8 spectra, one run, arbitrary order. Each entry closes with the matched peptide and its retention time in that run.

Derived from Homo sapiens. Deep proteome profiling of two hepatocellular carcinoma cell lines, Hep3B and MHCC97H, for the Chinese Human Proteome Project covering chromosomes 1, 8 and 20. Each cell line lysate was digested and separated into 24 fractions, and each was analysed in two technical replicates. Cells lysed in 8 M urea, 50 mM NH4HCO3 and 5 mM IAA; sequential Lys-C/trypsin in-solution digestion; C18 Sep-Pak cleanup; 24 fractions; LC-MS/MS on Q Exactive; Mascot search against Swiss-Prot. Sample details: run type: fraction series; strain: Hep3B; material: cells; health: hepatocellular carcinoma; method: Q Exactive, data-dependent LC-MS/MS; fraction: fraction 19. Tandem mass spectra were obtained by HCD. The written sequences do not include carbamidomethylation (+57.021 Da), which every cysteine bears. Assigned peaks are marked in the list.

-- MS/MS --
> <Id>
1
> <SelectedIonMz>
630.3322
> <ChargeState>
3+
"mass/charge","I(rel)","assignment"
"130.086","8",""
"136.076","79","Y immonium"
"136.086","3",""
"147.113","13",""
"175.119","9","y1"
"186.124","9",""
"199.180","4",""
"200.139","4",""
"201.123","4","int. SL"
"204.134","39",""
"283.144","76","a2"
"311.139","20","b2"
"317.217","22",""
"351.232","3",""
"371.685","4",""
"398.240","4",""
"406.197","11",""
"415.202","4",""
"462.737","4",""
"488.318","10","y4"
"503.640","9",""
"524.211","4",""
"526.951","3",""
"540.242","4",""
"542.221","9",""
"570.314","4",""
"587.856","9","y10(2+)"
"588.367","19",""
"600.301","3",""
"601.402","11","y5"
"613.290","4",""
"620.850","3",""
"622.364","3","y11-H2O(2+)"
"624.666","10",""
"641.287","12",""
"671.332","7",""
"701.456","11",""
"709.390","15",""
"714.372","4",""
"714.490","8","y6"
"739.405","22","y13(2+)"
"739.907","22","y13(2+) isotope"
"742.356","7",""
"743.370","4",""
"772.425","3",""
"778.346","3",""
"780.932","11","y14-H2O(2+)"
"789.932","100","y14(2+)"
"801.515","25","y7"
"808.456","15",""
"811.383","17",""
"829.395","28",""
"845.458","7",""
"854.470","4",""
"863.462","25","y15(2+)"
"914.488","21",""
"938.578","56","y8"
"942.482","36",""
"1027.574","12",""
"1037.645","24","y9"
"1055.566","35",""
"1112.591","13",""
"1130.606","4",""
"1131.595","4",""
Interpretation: YFTSESHVHSLLSILR (99%)
RT (min): 38.7

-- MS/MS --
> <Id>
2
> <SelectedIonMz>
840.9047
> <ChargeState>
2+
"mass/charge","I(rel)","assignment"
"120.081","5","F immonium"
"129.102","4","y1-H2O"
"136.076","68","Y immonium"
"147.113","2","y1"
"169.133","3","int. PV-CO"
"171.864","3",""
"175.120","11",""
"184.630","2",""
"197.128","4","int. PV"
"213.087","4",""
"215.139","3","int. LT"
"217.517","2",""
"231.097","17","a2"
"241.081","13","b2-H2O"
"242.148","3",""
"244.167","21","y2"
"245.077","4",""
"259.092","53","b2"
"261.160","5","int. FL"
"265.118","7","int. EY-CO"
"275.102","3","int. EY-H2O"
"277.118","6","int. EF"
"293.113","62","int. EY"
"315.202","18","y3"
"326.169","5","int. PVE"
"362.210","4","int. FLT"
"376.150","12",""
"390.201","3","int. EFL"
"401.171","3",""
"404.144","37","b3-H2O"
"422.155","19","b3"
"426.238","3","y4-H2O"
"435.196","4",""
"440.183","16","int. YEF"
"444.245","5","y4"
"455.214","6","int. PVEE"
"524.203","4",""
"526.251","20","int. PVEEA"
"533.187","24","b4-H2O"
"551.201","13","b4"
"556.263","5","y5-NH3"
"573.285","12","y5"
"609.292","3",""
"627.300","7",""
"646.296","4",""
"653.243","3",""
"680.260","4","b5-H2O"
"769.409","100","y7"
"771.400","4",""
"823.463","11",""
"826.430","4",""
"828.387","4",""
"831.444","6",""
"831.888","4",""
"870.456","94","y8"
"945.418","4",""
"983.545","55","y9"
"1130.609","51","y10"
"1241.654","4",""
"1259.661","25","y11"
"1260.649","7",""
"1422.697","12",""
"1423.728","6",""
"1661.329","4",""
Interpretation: EEYEFLTPVEEAPK (99%)
RT (min): 35.9

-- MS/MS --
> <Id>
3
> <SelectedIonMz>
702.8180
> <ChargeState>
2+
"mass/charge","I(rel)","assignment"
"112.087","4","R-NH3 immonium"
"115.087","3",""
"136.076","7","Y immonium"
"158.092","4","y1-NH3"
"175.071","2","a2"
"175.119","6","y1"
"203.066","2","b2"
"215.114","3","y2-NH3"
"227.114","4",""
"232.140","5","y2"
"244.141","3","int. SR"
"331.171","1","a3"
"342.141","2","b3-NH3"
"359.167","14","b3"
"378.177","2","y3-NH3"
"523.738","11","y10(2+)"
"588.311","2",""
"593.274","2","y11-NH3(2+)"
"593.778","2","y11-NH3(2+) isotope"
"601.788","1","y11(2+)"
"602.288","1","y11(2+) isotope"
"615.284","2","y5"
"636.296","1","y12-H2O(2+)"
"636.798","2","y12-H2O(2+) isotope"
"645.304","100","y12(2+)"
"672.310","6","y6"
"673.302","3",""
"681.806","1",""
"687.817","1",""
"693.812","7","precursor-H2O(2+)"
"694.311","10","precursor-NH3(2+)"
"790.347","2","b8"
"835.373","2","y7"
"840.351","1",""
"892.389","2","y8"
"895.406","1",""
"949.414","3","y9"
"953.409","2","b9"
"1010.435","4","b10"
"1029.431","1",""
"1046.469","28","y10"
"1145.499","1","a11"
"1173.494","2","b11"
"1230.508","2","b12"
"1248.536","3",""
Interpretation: DSRPGGYGYGYGR (99%)
RT (min): 16.0

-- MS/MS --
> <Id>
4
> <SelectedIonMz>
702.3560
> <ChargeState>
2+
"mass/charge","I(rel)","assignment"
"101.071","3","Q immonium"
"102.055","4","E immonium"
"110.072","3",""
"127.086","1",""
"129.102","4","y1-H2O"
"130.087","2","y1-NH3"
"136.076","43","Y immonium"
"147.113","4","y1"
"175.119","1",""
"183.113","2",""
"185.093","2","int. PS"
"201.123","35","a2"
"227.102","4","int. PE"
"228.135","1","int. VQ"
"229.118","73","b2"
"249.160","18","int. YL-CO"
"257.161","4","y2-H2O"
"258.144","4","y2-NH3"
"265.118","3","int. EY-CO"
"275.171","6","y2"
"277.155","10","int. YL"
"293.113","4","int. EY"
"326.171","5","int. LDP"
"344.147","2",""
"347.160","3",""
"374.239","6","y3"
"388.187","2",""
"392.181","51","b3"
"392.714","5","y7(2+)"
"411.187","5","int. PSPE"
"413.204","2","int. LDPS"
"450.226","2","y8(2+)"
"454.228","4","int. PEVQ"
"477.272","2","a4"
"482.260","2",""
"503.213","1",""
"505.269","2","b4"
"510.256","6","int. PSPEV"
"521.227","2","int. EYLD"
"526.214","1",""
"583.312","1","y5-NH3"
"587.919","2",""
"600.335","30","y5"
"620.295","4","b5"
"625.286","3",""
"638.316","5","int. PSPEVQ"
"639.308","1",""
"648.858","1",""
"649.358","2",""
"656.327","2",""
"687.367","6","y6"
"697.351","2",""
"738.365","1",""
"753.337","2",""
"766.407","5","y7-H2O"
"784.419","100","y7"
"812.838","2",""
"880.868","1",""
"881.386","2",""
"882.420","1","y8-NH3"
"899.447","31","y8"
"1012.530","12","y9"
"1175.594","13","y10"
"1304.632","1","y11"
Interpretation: VEYLDPSPEVQK (99%)
RT (min): 24.4

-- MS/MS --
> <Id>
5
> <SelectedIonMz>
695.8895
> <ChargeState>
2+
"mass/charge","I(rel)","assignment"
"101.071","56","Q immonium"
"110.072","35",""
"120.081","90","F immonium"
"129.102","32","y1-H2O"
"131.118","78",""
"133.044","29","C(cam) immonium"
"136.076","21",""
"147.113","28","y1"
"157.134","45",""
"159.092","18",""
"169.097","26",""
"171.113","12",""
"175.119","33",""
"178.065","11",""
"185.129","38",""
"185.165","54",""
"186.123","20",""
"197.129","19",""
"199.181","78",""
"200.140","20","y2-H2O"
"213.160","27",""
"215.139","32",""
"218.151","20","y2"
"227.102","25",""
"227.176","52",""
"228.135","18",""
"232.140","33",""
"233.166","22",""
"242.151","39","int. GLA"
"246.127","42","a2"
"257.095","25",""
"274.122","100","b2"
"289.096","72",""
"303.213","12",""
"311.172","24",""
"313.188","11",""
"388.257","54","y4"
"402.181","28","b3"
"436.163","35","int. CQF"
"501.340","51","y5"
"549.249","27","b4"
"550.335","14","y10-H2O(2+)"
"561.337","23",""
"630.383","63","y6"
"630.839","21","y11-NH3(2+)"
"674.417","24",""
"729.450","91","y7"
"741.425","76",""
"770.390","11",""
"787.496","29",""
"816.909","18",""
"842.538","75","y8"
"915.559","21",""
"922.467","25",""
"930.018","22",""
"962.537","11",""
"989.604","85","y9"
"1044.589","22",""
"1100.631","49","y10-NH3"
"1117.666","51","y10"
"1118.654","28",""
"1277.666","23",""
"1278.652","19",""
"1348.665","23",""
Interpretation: ICQFLVEIGLAK (99%)
RT (min): 46.4

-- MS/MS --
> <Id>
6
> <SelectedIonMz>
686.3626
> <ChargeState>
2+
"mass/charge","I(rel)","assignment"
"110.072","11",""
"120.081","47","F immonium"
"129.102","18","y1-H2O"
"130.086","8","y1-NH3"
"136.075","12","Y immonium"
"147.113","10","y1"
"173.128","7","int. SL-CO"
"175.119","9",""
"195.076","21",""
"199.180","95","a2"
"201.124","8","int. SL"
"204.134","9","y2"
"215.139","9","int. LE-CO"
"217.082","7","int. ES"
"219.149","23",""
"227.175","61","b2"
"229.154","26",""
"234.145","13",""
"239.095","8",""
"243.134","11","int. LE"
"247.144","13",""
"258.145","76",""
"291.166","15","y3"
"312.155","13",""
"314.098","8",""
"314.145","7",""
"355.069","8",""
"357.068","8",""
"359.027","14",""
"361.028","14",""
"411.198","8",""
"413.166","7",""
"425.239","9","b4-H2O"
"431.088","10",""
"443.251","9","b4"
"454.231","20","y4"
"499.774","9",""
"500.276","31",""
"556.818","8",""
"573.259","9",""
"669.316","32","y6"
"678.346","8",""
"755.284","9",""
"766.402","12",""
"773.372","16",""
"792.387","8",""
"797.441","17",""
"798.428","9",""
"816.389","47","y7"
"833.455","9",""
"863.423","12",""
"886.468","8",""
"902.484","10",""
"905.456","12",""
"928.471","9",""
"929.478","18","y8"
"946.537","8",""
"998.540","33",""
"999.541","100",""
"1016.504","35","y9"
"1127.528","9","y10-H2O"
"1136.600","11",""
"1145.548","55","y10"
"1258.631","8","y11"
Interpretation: ILESLFSQYSGK (99%)
RT (min): 38.8

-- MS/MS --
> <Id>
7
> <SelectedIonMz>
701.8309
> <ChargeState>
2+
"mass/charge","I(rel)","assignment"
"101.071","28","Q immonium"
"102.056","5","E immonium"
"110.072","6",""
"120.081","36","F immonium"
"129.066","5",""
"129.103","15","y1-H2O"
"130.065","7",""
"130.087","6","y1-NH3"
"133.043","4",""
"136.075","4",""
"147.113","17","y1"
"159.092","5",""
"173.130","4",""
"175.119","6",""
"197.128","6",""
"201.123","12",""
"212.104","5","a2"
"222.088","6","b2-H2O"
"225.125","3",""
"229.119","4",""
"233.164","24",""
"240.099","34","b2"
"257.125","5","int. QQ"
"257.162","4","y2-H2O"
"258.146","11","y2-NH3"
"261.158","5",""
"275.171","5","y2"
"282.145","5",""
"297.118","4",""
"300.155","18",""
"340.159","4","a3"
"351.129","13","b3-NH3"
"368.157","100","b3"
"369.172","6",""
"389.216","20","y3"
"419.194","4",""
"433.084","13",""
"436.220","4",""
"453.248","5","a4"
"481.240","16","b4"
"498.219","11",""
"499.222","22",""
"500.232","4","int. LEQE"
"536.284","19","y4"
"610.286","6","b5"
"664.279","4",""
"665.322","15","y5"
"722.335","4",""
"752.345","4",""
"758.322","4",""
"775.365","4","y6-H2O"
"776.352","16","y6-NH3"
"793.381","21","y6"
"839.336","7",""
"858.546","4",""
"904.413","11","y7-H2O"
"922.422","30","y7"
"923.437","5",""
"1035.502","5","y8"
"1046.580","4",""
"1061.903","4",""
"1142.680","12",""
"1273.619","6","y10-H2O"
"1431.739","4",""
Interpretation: (-17.03)-QQQLEQEFNQK (99%)
RT (min): 30.5

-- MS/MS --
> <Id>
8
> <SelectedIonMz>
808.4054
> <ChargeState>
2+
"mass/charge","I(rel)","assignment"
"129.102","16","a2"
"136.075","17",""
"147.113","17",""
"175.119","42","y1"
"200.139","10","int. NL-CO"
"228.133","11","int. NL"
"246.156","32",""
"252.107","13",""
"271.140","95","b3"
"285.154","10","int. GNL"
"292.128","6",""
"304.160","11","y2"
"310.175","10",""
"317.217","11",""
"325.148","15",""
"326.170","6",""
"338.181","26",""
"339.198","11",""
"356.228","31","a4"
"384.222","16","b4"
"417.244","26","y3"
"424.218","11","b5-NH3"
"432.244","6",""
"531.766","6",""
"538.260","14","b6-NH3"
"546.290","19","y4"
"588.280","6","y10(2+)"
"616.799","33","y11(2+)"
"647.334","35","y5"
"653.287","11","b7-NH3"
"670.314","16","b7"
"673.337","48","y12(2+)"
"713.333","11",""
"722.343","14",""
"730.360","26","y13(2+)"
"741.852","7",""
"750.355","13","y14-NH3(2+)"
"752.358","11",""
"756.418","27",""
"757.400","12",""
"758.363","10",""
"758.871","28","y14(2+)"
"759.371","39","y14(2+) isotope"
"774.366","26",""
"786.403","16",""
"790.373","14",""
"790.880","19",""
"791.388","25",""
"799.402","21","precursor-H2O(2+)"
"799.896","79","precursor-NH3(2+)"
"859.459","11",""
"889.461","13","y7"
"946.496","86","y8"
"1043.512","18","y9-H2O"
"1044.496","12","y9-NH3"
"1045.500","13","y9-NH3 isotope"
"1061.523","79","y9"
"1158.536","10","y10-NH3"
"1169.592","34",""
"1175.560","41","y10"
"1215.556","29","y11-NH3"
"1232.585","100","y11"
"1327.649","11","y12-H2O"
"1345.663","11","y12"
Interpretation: VGNLGNN(+0.98)GNKTELER (99%)
RT (min): 15.8